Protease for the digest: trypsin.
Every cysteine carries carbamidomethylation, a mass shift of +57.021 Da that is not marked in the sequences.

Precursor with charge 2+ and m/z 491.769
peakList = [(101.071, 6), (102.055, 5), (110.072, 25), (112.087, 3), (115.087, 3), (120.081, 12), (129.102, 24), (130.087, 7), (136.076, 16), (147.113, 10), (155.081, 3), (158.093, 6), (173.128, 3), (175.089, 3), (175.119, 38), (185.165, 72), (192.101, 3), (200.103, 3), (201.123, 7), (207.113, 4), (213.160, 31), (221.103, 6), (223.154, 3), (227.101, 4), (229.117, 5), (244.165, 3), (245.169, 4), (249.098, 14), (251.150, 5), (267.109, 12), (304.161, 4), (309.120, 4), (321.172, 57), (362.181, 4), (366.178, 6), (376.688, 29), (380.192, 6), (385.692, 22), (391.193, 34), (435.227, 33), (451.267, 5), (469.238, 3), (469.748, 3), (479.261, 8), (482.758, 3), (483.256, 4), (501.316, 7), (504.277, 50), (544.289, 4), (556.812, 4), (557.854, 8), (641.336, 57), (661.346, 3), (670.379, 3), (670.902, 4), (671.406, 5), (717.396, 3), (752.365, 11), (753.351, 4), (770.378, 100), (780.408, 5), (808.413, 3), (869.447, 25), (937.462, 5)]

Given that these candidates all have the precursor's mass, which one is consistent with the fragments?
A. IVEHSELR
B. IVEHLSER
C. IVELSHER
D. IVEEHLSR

B; IVEHLSER. Number of matched b and y ions: 11 for A, 13 for B, 10 for C and 9 for D.

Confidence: confident
Interpreted peaks: [(102.055, "imm E"), (110.072, "imm H"), (112.087, "imm R-NH3"), (158.093, "y1-NH3+"), (173.128, "internal LS-CO"), (175.119, "y1+"), (185.165, "a2+"), (201.123, "internal LS"), (213.160, "b2+"), (223.154, "internal HL-CO"), (229.117, "internal VE"), (249.098, "internal EH-H2O"), (251.150, "internal HL"), (267.109, "internal EH"), (304.161, "y2+"), (321.172, "y5++"), (362.181, "internal EHL-H2O"), (366.178, "internal VEH"), (376.688, "y6-H2O++"), (380.192, "internal EHL"), (385.692, "y6++"), (391.193, "y3+"), (435.227, "y7++"), (451.267, "a4+"), (479.261, "b4+"), (483.256, "prec-NH3++"), (504.277, "y4+"), (641.336, "y5+"), (752.365, "y6-H2O+"), (753.351, "y6-NH3+"), (770.378, "y6+"), (808.413, "b7+"), (869.447, "y7+")]